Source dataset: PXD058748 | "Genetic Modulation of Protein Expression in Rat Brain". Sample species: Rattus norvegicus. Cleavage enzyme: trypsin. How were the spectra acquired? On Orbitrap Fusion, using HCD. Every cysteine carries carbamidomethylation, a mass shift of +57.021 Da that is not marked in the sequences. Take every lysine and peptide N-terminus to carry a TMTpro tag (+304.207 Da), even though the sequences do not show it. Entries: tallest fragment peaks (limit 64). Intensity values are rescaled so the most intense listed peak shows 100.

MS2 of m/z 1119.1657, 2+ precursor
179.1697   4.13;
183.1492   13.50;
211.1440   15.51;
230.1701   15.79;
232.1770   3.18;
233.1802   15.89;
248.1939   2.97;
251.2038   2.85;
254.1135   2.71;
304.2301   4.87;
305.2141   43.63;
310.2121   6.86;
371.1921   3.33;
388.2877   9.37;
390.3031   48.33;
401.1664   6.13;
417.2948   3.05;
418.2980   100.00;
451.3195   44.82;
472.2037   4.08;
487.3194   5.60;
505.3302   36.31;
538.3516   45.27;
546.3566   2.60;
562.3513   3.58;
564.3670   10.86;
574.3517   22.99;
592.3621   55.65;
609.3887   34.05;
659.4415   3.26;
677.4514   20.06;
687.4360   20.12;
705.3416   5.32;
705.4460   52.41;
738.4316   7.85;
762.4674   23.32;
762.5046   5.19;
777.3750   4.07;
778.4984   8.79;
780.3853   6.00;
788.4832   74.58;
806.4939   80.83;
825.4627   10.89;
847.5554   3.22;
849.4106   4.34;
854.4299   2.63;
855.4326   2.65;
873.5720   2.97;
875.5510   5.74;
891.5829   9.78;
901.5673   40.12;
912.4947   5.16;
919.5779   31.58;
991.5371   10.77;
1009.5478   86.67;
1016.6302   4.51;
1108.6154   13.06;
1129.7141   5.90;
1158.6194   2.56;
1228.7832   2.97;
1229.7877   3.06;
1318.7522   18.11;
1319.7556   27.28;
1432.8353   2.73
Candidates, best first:
* ISSLTLPIVPSSEASK: firm
Mods: only the fixed ones
Calculated monoisotopic mass: 2236.3175 Da
Explained intensity: 88%
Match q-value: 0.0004
Species: Rattus norvegicus
Observed mass: 2236.317 Da
Annotated peaks:
ion	m/z
y1	451.3195
y2	538.3516
y3	609.3887
y4	738.4316
y5	825.4627
y6	912.4947
y7	1009.5478
y8	1108.6154
y10	1318.7522
b1	418.2980
b2	505.3302
b3	592.3621
b4	705.4460
b5	806.4939
b6	919.5779
b7	1016.6302
b8	1129.7141
b9	1228.7832
y7-18	991.5371
b2-18	487.3194
b3-18	574.3517
b4-18	687.4360
b5-18	788.4832
b6-18	901.5673
a1	390.3031
a3	564.3670
a4	677.4514
a5	778.4984
a6	891.5829
int LP-28	183.1492
int LP	211.1440
int PIV	310.2121
int VPSS	371.1921
int PSSE	401.1664
int PSSEA	472.2037
cleaved tag	305.2141
b9 iso1	1229.7877
y10 iso1	1319.7556